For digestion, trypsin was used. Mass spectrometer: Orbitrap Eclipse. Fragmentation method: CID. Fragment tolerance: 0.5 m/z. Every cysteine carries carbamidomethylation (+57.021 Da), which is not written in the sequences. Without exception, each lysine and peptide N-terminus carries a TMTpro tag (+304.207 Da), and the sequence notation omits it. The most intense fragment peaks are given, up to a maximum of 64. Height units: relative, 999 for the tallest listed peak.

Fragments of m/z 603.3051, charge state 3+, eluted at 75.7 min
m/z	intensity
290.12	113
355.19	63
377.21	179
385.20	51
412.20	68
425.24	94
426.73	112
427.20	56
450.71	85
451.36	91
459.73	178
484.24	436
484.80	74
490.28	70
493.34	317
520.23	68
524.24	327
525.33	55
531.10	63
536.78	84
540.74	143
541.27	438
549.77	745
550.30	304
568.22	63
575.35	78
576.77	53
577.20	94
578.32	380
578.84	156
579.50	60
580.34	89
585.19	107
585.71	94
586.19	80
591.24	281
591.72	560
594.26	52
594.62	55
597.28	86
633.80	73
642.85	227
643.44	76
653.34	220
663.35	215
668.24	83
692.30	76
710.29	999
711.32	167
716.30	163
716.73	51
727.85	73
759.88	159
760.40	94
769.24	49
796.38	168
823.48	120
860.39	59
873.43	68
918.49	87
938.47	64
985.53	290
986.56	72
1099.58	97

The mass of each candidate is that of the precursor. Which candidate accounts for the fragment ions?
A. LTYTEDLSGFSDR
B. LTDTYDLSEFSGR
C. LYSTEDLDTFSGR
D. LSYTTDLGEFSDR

Choice D, LSYTTDLGEFSDR.

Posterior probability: 0.99
Matched peaks: 290.12 [y2], 377.21 [y3], 524.24 [y4], 653.34 [y5], 710.29 [y6], 823.48 [y7], 412.20 [y7++], 938.47 [y8], 520.23 [y9++], 985.53 [b6], 493.34 [b6++], 549.77 [b7++], 578.32 [b8++], 642.85 [b9++], 716.30 [b10++], 759.88 [b11++], 692.30 [y6-H2O], 484.24 [b6-H2O++], 633.80 [b9-H2O++], 597.28 [prec-H2O+++], 525.33 [y4 isotope], 711.32 [y6 isotope], 986.56 [b6 isotope]